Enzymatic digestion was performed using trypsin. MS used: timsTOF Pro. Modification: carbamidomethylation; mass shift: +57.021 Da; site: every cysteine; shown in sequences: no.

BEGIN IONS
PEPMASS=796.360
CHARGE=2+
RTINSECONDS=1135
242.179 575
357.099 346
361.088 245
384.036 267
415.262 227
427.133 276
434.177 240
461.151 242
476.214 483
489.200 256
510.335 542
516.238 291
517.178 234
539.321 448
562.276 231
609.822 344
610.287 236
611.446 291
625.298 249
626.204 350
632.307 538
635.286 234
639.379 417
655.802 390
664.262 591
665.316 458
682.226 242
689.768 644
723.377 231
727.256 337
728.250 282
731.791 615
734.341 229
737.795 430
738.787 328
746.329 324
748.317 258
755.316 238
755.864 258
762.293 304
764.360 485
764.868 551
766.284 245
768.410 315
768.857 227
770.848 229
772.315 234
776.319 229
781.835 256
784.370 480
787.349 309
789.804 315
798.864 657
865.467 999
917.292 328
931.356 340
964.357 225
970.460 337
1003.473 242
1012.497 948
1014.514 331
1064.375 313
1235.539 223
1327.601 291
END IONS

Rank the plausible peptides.
- TYGEEM(+15.99)PEEIHLK	99%

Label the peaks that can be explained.
y4 510.335 | y9-H2O++ 562.276 | y5 639.379 | y11-NH3++ 655.802 | b6 727.256 | precursor-CH4SO++ 764.360 | precursor-CH4SO++ isotope 764.868 | y6 768.410 | precursor-H2O++ 787.349 | y7 865.467 | y8 1012.497 | b9-H2O 1064.375 | y11 1327.601

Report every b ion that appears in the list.
b6.

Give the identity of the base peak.
For m/z 865.467, the assignment is y7: the last 7 residues (PEEIHLK), charge 1+.